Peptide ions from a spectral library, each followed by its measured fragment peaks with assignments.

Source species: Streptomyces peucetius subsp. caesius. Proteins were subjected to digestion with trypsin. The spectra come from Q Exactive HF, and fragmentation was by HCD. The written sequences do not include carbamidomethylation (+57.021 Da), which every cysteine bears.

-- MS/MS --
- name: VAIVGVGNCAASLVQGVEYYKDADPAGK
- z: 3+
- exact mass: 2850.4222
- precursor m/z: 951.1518
m/e | abundance | assignment
:-: | :-: | :-:
204.135 | 14.0 | y2
213.160 | 5.5 | int(IV)
225.160 | 5.3 | 
226.118 | 5.1 | int(PAG)
228.135 | 7.2 | int(VQ)
239.175 | 20.8 | 
244.129 | 3.9 | y5^2
256.165 | 8.7 | int(VGV)
270.181 | 9.4 | int(IVG)
275.172 | 8.1 | y3
284.197 | 47.1 | b3
285.156 | 5.1 | int(VQG)
299.209 | 3.9 | 
313.223 | 3.9 | 
327.203 | 27.6 | 
332.103 | 5.0 | int(GNC)
338.244 | 4.8 | 
341.218 | 12.4 | int(LVQ)
354.214 | 6.5 | y4-H2O
355.271 | 5.3 | a4
372.225 | 100.0 | y4
383.263 | 4.8 | b4
395.266 | 6.1 | 
398.277 | 4.8 | 
412.291 | 10.4 | a5
426.272 | 11.3 | 
440.287 | 16.3 | b5
487.252 | 5.3 | y5
558.288 | 9.3 | y6
673.315 | 9.6 | y7
674.305 | 4.0 | 
756.332 | 6.0 | 
762.361 | 3.8 | y14-NH3^2
801.410 | 9.2 | y8
802.404 | 4.2 | 
885.366 | 4.5 | 
911.434 | 3.6 | 
920.456 | 5.1 | y17^2
955.974 | 3.7 | y18^2
956.492 | 5.5 | 
964.473 | 8.3 | y9
991.494 | 4.6 | y19^2
992.000 | 6.8 | y19^2+i
1041.451 | 7.8 | 
1127.534 | 9.0 | y10
1152.482 | 7.1 | 
1157.052 | 7.2 | y22^2
1169.496 | 4.2 | 
1235.096 | 5.5 | y24^2
1256.577 | 13.5 | y11
1268.574 | 4.7 | 
1355.638 | 4.6 | y12
1412.675 | 18.2 | y13
1523.705 | 14.0 | y14-NH3
1524.686 | 9.2 | 
1540.728 | 12.8 | y14
1639.798 | 13.3 | y15
1752.866 | 5.2 | y16
1839.929 | 7.6 | y17
1840.904 | 7.3 | 
1910.932 | 4.0 | y18
1911.908 | 5.5 | 
1942.873 | 6.0 | 
2097.937 | 4.8 | 
Confidence: 0.99